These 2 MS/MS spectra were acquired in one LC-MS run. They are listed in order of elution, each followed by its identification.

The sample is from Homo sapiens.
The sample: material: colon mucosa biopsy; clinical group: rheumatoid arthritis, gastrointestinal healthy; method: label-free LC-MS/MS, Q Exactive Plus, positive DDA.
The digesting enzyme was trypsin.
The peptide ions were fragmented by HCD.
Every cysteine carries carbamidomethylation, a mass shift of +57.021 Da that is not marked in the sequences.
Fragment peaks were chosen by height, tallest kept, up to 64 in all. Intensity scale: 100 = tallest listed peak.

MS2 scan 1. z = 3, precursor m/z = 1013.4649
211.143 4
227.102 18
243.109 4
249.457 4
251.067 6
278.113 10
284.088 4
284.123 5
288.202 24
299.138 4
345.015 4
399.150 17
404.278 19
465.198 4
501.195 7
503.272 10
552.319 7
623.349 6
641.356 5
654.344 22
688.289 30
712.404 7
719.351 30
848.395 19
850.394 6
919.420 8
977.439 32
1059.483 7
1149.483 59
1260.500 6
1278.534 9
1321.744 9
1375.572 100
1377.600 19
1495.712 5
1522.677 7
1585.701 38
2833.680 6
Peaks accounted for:
int. PI: 211.143
int. PE: 227.102
int. NQ: 243.109
int. YN: 278.113
int. PEG: 284.123
y2: 288.202
int. PEGD: 399.150
int. NQEE: 501.195
y12(2+): 688.289
y6: 719.351
y7: 848.395
y8: 977.439
b9-NH3: 1059.483
y10: 1149.483
y11-H2O: 1260.500
y11: 1278.534
y12: 1375.572
y14: 1585.701
Peptide candidates:
- LLNQEEGEYYNVPIPEGDEEGNMELR selected as M+1, probability 90%
Formula: C130H197N33O49S

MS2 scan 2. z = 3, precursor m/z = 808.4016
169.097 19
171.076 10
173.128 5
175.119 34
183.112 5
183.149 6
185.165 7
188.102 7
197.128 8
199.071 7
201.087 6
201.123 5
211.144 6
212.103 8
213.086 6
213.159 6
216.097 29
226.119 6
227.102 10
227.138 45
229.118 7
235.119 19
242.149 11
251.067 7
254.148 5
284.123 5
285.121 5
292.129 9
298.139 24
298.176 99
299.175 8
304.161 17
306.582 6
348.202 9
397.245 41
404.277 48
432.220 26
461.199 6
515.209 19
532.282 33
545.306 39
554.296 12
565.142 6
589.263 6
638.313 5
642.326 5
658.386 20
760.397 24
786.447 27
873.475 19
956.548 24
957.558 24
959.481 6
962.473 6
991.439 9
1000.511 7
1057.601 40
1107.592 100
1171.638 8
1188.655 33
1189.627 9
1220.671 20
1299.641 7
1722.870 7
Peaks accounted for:
y1: 175.119
a2: 188.102
b2-NH3: 199.071
b2: 216.097
b3-H2O: 285.121
int. EPA: 298.139
y2: 304.161
y3: 432.220
b5-H2O: 515.209
y4: 545.306
int. PAEYQ: 589.263
y5: 658.386
y6: 786.447
y8: 956.548
y8 M+1: 957.558
y9: 1057.601
Peptide candidates:
- NTSTEPAEYQLMTGLQILQER selected as M+1, probability 85%
Formula: C103H168N28O37S